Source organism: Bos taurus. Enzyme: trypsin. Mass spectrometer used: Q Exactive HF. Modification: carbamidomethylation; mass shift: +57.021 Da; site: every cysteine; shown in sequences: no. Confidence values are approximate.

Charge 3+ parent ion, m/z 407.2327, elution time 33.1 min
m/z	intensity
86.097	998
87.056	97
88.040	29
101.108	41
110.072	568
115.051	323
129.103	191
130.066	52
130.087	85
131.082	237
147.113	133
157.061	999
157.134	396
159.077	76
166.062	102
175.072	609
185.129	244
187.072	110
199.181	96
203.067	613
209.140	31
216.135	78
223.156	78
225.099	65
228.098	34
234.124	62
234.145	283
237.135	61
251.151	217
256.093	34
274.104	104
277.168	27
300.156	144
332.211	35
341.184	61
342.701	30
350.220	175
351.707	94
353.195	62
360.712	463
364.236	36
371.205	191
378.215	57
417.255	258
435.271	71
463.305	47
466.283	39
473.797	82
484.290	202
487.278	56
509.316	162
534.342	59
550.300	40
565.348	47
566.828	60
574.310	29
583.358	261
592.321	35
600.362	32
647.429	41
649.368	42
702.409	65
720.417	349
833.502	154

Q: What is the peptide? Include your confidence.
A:
- SDAIIHVLHSK [confident]

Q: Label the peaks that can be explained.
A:
y1	147.113
y2	234.145
y3	371.205
y4	484.290
y5	583.358
y6	720.417
y6^2	360.712
y7	833.502
y7^2	417.255
y8^2	473.797
y9^2	509.316
y10^2	566.828
b2	203.067
b3	274.104
y1-18	129.103
y1-17	130.087
y2-18	216.135
y3-18	353.195
y4-18	466.283
y5-18	565.348
y6-18	702.409
y6-18^2	351.707
b3-18	256.093
a2	175.072
int. AI-28	157.134
int. DA-28	159.077
int. AI	185.129
int. DA	187.072
int. HV-28	209.140
int. IH-28	223.156
int. HS	225.099
int. HV	237.135
int. IH	251.151
int. DAI	300.156
int. IHV	350.220
int. IIH	364.236
int. AIIH	435.271
int. IIHV	463.305
int. HVLH	487.278
imm. L/I	86.097
imm. D	88.040
imm. K	101.108
imm. H	110.072

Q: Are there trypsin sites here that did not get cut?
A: No missed cleavages.

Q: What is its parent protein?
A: Myoglobin (MB, P68082, Equus caballus), residues 109 to 119.

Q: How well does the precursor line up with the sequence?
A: m/z calculated: 407.2313. Resulting error: +3.4 ppm.